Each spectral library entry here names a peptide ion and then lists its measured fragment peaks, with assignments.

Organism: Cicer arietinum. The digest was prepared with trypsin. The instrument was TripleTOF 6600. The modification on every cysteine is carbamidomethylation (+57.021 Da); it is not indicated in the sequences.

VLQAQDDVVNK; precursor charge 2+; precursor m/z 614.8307
-----
129.103   0.33 (y1-H2O)
185.166   0.44 (a2)
213.157   0.33 (b2)
243.143   0.22 (y2-H2O)
261.155   0.67 (y2)
315.132   0.11
315.167   0.11
323.207   0.22 (b3-H2O)
341.223   0.33 (b3)
357.067   0.22
358.071   0.22
360.224   0.22 (y3)
418.034   0.22
491.231   0.22
513.201   0.22
541.182   0.22
565.294   0.33 (y10++)
574.318   0.56 (y5)
628.297   0.27
640.248   0.22
689.342   0.67 (y6)
709.362   0.22
800.380   0.44 (y7-NH3)
817.402   1.00 (y7)
888.446   0.89 (y8)
998.489   0.44 (y9-H2O)
998.500   0.11
998.554   0.11
999.470   0.22 (y9-NH3)
1000.488   0.33
1016.493   1.00 (y9)
1130.575   0.33
1257.846   0.10
-----
Match probability: 0.99

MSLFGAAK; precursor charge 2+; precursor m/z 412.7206
-----
104.053   0.33 (imm. M)
117.052   0.04
120.081   0.05 (imm. F)
129.103   0.06 (y1-H2O)
146.063   0.12
147.113   0.06 (y1)
173.130   0.04
191.084   0.17 (a2)
200.140   0.04 (y2-H2O)
201.070   0.04 (b2-H2O)
201.122   0.03 (y2-NH3)
205.098   0.04 (internal FG)
216.097   0.06
218.147   0.11 (y2)
219.079   0.18 (b2)
235.114   0.03
276.138   0.07
289.184   0.08 (y3)
291.183   0.03
314.156   0.12 (b3-H2O)
335.147   0.03
338.196   0.03 (y7-H2O++)
346.207   0.23 (y4)
347.172   0.06 (internal FGAA)
349.187   0.06
367.194   0.04
388.720   0.03
389.228   0.03
404.208   0.05 (parent-NH3++)
441.255   0.03
448.256   0.04
451.241   0.04
458.237   0.07
468.269   0.09
476.264   0.03
493.279   0.45 (y5)
547.298   0.03
563.268   0.02
579.287   0.01
581.348   0.07
588.342   0.01
606.362   0.54 (y6)
612.353   0.01
675.381   0.09 (y7-H2O)
685.362   0.01
693.393   1.00 (y7)
694.410   0.04
703.374   0.11
880.521   0.03
979.560   0.06
-----
Match probability: 0.99